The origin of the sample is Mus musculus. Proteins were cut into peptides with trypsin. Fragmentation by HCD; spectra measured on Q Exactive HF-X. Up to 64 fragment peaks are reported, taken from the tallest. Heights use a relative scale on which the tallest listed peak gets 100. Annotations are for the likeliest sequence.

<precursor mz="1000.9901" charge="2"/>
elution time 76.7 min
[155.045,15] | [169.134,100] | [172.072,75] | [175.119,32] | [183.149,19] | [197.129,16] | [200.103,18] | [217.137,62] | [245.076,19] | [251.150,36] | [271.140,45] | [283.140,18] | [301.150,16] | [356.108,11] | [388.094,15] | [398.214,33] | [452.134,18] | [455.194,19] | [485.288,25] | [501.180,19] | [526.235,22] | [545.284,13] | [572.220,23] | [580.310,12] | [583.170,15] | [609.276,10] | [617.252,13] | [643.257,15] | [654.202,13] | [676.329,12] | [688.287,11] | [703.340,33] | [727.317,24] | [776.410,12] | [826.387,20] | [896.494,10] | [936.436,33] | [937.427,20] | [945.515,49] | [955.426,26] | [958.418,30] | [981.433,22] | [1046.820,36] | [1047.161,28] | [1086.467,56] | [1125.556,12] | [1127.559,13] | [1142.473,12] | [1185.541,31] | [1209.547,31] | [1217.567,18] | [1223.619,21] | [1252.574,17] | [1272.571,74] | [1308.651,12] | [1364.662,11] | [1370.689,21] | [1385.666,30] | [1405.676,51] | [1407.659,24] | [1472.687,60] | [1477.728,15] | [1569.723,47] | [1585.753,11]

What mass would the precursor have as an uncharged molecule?
With 1.00728 as the proton mass, (m/z − 1.00728) × 2 = 1999.966 Da.

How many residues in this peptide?
Residue count: 19.

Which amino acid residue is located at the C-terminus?
Residue: arginine (R).

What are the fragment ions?
y1 = 175.119, int VNS-H2O = 283.140, int VNS = 301.150, y4 = 526.235, y6 = 727.317, y7 = 826.387, y8-H2O = 937.427, y8 = 955.426, y9 = 1086.467, y10 = 1185.541, y11 = 1272.571, b14-H2O = 1370.689, y12 = 1385.666, y13 = 1472.687, y14 = 1585.753

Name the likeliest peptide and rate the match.
LGGTSLSLSVMEVNSGMYR (99%)

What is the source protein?
Heat shock 70 kDa protein 14 (Hspa14, Q99M31), residues 198 to 216.

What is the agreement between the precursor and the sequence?
theoretical_mz=1000.9926; error=-2.5 ppm.

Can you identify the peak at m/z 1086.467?
Peak at m/z 1086.467, assigned y9: the last 9 residues (MEVNSGMYR), charge 1+.